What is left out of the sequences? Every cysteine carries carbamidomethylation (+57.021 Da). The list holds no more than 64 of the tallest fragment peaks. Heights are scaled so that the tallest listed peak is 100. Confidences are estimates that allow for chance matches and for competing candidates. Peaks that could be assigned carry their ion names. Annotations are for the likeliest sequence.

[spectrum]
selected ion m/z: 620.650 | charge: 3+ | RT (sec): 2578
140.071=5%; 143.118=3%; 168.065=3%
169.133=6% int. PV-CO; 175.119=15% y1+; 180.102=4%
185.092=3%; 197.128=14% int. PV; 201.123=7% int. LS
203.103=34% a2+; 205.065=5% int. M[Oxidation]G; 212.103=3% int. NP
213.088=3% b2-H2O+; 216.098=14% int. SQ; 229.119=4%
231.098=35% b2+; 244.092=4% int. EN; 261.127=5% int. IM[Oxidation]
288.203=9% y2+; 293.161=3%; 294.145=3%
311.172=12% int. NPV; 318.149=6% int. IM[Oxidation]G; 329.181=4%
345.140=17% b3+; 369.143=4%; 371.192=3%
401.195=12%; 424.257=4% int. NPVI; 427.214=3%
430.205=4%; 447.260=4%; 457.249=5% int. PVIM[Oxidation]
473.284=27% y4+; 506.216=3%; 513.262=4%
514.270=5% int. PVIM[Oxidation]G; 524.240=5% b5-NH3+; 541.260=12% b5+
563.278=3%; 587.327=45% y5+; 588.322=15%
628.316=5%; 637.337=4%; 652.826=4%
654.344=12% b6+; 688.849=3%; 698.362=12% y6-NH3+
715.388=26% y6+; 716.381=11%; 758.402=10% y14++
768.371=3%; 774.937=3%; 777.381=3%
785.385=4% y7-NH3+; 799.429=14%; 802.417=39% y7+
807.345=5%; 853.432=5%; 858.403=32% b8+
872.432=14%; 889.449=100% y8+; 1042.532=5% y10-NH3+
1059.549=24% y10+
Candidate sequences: {"TENPVIM[Oxidation]GLSSQNGQLR": 0.99}
Chemical formula: C76H130N24O28S
Calculated mass: 1858.9207 Da
Intensity explained: 78%
Cleavages seen: 13 of 16
Protein match: Probable ATP-dependent RNA helicase DDX6 (DDX6, P26196)
Position in protein: 6-22
Taxon: Homo sapiens
Residues whose order the peaks leave open: T1-E2, P4-V5, G14-Q15

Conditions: Species of origin: Homo sapiens. Proteolysis: trypsin. Fragmentation mode: HCD.